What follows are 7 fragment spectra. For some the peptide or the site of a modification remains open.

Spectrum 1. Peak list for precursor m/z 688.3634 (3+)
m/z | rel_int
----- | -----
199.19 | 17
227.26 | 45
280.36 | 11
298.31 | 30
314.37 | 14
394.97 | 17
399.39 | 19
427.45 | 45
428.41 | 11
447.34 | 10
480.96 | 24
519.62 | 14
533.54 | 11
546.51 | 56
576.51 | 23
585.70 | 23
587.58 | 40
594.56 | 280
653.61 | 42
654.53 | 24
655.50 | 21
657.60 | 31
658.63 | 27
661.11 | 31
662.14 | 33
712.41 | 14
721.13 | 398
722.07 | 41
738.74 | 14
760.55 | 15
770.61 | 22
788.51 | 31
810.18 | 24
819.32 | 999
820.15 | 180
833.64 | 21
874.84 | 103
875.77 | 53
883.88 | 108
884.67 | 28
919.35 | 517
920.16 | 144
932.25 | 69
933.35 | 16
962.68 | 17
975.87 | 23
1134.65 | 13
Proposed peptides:
- LLAEPVPGIKAE[Carbamidomethyl]PDESNAR (50%)
- LLAEPVPGIK[Carbamidomethyl]AEPDESNAR (15%)
Localization is not certain.
Peak labels under the best match: 227.26 (b2), 298.31 (b3), 427.45 (b4), 428.41 (b4 13C), 546.51 (y15³⁺), 576.51 (y5), 587.58 (y10²⁺), 721.13 (y13²⁺), 788.51 (y7), 810.18 (y15-H2O²⁺), 819.32 (y15²⁺), 874.84 (y16-H2O²⁺ or y16-NH3²⁺), 883.88 (y16²⁺), 919.35 (y17²⁺), 975.87 (y18²⁺)

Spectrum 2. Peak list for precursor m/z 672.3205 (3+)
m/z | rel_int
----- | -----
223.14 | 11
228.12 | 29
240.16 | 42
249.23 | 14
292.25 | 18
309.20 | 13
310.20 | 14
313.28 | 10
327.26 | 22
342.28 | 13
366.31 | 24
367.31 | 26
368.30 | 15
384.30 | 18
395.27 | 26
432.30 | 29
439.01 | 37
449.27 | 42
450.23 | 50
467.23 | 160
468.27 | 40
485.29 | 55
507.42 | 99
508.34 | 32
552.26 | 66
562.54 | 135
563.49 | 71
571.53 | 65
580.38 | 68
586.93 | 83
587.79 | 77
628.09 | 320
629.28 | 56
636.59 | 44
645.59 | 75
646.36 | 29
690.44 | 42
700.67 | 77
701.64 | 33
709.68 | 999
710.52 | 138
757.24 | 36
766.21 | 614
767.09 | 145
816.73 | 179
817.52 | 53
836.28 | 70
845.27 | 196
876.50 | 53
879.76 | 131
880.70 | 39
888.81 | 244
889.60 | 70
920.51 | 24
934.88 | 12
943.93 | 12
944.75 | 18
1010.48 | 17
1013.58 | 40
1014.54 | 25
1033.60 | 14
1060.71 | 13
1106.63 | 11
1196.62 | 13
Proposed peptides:
- E[Dehydrated]QSGTIYLQHADEEREK (45%)
- EQS[Dehydrated]GTIYLQHADEEREK (45%)
Localization is not certain.
Organism: Homo sapiens
Peak labels under the best match: 240.16 (b2), 327.26 (b3), 432.30 (y3), 467.23 (b5-H2O), 485.29 (b5), 507.42 (y8²⁺), 562.54 (y9-H2O²⁺), 571.53 (y9²⁺), 628.09 (y10²⁺), 690.44 (y5), 709.68 (y11²⁺), 766.21 (y12²⁺), 816.73 (y13²⁺), 845.27 (y14²⁺), 876.50 (y7), 879.76 (y15-H2O²⁺ or y15-NH3²⁺), 888.81 (y15²⁺), 1013.58 (y8), 1014.54 (y8 13C)

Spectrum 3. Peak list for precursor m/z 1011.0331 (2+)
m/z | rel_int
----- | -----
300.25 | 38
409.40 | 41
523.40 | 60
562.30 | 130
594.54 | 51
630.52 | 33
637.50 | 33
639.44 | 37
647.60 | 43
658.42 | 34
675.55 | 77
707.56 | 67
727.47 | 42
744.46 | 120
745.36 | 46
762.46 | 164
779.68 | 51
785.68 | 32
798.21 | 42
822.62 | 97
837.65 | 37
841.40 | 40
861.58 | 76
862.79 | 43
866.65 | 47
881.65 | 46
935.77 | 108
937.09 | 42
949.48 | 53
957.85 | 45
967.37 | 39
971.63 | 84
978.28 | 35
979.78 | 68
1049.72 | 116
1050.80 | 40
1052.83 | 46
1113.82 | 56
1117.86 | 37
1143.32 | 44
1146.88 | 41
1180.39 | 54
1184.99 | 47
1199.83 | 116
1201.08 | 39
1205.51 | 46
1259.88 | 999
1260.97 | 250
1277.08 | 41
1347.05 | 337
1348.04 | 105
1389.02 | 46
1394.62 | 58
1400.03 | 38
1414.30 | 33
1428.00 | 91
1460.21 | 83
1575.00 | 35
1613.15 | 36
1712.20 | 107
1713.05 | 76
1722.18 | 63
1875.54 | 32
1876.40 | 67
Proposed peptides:
- [Carbamidomethyl]-LEFDLSPLNLDIGQVYK (35%)
- LE[Carbamidomethyl]FDLSPLNLDIGQVYK (35%)
Localization is not certain.
Peak labels under the best match: 300.25 (b2), 409.40 (y3), 562.30 (b4), 594.54 (y5), 630.52 (y11²⁺), 647.60 (a5), 675.55 (b5), 707.56 (y6), 744.46 (b6-H2O), 745.36 (b6-H2O 13C), 762.46 (b6), 822.62 (y7), 861.58 (y15²⁺), 935.77 (y8), 1049.72 (y9), 1050.80 (y9 13C), 1199.83 (b10), 1259.88 (y11), 1260.97 (y11 13C), 1347.05 (y12), 1348.04 (y12 13C), 1400.03 (a12), 1428.00 (b12), 1460.21 (y13), 1575.00 (y14), 1613.15 (b14), 1712.20 (b15), 1713.05 (b15 13C), 1722.18 (y15)

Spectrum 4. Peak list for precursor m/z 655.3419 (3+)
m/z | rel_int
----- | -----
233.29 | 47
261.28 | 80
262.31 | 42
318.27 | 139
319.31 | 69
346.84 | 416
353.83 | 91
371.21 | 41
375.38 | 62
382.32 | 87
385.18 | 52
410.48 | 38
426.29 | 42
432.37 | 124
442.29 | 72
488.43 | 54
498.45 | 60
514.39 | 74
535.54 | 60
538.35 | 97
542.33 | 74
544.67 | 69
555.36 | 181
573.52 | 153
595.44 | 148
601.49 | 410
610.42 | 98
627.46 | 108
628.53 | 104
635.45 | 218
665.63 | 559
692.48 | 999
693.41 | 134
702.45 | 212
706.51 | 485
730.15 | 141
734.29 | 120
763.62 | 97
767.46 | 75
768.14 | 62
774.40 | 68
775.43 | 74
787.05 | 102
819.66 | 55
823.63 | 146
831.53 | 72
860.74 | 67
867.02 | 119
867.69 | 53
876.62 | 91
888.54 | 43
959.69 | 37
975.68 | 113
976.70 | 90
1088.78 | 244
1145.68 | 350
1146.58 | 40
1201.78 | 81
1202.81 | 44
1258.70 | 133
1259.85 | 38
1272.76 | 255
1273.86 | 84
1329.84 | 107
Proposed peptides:
- [Carbamidomethyl]-AALELFEQEGLAPYLSR (40%)
- AALELFEQE[Carbamidomethyl]GLAPYLSR (15%)
- AALE[Carbamidomethyl]LFEQEGLAPYLSR (10%)
Localization is not certain.
Peak labels under the best match: 318.27 (y5²⁺), 353.83 (y6²⁺), 375.38 (y3), 410.48 (y7²⁺), 442.29 (b4), 538.35 (y4), 555.36 (b5), 573.52 (b10²⁺), 635.45 (y5), 665.63 (b12²⁺), 702.45 (b6), 706.51 (y6), 819.66 (y7), 831.53 (b7), 876.62 (y8), 959.69 (b8), 1145.68 (b10), 1146.58 (b10 13C), 1258.70 (b11), 1259.85 (b11 13C), 1329.84 (b12)

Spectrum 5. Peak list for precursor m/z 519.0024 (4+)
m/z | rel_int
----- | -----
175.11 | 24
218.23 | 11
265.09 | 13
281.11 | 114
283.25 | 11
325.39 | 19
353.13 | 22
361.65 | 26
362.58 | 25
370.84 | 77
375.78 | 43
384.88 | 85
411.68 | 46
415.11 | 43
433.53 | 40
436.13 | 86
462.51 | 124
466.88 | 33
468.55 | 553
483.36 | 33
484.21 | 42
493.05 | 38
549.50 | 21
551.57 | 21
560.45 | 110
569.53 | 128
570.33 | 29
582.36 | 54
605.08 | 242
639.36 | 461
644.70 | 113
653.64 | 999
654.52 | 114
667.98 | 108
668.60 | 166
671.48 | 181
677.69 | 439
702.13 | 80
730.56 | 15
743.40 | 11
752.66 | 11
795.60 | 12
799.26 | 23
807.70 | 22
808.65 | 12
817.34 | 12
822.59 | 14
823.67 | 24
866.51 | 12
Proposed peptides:
- ASGDKET[Dehydrated]PPAEGEGHEAPIAK (35%)
- AS[Dehydrated]GDKETPPAEGEGHEAPIAK (20%)
- ASGD[Dehydrated]KETPPAEGEGHEAPIAK (15%)
- ASGDKE[Dehydrated]TPPAEGEGHEAPIAK (15%)
Localization is not certain.
Organism: Homo sapiens
Peak labels under the best match: 384.88 (b8²⁺), 436.13 (y13³⁺), 468.55 (y14³⁺ or b10²⁺), 569.53 (y11²⁺), 605.08 (y12²⁺), 639.36 (y19³⁺), 644.70 (y13-H2O²⁺ or y13-NH3²⁺), 653.64 (y13²⁺), 667.98 (y20³⁺), 671.48 (b7), 702.13 (y14²⁺), 823.67 (b17²⁺)

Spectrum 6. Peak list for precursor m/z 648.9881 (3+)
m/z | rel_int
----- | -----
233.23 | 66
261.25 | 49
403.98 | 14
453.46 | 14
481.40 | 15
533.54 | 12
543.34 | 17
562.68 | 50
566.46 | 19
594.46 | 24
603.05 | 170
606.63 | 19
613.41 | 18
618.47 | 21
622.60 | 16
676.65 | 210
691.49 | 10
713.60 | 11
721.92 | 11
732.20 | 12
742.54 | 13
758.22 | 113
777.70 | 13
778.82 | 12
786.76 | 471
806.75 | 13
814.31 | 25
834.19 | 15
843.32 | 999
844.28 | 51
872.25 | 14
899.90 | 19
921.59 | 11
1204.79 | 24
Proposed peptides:
- FLLGYFPWDSTKE[Carbamidomethyl]ER (30%)
- FLLGYFPWDSTKEE[Carbamidomethyl]R (30%)
- FLLGYFPWDSTK[Carbamidomethyl]EER (10%)
Localization is not certain.
Peak labels under the best match: 233.23 (a2), 261.25 (b2), 562.68 (y13³⁺), 594.46 (b5), 603.05 (y9²⁺), 618.47 (y4), 676.65 (y10²⁺), 758.22 (y11²⁺), 786.76 (y12²⁺), 843.32 (y13²⁺), 921.59 (y7), 1204.79 (y9)

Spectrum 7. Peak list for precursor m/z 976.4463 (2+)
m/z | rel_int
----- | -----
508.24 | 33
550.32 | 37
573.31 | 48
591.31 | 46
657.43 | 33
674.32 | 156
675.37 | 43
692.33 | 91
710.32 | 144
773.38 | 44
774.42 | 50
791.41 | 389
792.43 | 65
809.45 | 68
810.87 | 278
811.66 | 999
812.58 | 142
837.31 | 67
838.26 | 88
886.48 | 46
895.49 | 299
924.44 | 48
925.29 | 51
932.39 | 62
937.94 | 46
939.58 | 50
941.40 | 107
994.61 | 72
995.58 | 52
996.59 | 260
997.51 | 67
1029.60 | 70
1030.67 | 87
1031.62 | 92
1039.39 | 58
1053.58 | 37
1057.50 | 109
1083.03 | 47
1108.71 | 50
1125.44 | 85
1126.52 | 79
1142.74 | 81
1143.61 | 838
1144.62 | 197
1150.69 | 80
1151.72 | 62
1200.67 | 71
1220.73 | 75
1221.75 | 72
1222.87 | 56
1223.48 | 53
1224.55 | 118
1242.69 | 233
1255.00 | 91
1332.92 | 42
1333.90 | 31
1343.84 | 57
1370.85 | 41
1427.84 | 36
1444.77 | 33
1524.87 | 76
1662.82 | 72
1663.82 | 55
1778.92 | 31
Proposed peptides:
- FSE[Carbamidomethyl]STTVFTGQC[Carbamidomethyl]FIDR (40%)
- [Carbamidomethyl]-FSESTTVFTGQC[Carbamidomethyl]FIDR (30%)
Localization is not certain.
Peak labels under the best match: 508.24 (b4), 550.32 (y4), 591.31 (b5-H2O), 692.33 (b6-H2O or y5-H2O), 710.32 (b6 or y5), 791.41 (b7-H2O), 792.43 (b7-H2O 13C), 809.45 (b7), 838.26 (y6), 895.49 (y7), 996.59 (y8), 997.51 (y8 13C), 1029.60 (a9), 1057.50 (b9), 1125.44 (y9-H2O), 1143.61 (y9), 1144.62 (y9 13C), 1224.55 (b11-H2O or y10-H2O), 1242.69 (y10 or b11), 1343.84 (y11), 1427.84 (y12-NH3), 1444.77 (y12), 1662.82 (b14), 1663.82 (b14 13C)

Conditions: The sample originates from Homo sapiens. Protease for the digest: trypsin. For these measurements the instrument was LTQ Orbitrap Velos. Fragment masses are of low resolution, good to about 0.5 m/z.